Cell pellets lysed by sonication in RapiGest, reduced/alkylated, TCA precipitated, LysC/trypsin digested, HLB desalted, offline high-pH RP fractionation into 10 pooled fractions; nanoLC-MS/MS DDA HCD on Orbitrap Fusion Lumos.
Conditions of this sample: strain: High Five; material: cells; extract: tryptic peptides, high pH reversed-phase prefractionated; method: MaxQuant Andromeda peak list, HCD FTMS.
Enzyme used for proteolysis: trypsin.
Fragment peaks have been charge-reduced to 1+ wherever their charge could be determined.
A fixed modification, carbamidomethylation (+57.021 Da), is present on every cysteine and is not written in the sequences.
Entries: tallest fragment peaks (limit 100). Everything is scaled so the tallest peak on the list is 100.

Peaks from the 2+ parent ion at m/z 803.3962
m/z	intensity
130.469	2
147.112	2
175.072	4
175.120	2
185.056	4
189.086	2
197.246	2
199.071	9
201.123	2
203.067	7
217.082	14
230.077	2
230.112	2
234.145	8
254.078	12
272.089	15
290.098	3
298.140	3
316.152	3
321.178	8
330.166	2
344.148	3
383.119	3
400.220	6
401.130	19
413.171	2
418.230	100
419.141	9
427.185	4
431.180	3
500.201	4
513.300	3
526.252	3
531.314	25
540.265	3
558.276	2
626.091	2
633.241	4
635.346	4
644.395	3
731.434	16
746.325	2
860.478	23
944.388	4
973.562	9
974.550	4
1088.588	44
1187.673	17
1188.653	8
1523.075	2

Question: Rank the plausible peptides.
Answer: DSSEVDLESILPSSK
Estimated probability: 0.99

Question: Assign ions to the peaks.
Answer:
ion	m/z
y(1)+	147.11
y(2)+	234.15
y(3)+	321.18
y(4)+	418.23
y(5)+	531.31
y(6)+	644.40
y(7)+	731.43
y(8)+	860.48
y(9)+	973.56
y(10)+	1088.59
y(11)+	1187.67
b(2)+	203.07
b(3)+	290.10
b(4)+	419.14
b(6)+	633.24
b(7)+	746.33
y(4)-H2O+	400.22
y(5)-H2O+	513.30
b(2)-H2O+	185.06
b(3)-H2O+	272.09
b(4)-H2O+	401.13
b(5)-H2O+	500.20
b(9)-H2O+	944.39
a(2)+	175.07
int. SE-CO	189.09
int. SE-H2O	199.07
int. SI	201.12
int. SE	217.08
int. SEV-H2O	298.14
int. SEV	316.15
int. LES	330.17
int. EVD	344.15
int. SEVD	431.18

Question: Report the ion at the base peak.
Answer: Peak at m/z 418.230, assigned y(4)+: the last 4 residues (PSSK), charge 1+.

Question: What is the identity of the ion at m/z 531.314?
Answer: You are looking at y(5)+ at m/z 531.314, which corresponds to the last 5 residues (LPSSK), charge 1+.

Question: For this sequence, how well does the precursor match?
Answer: Error in ppm: -0.2 (calculated m/z 803.3963).

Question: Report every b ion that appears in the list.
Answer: b2, b3, b4, b6 and b7.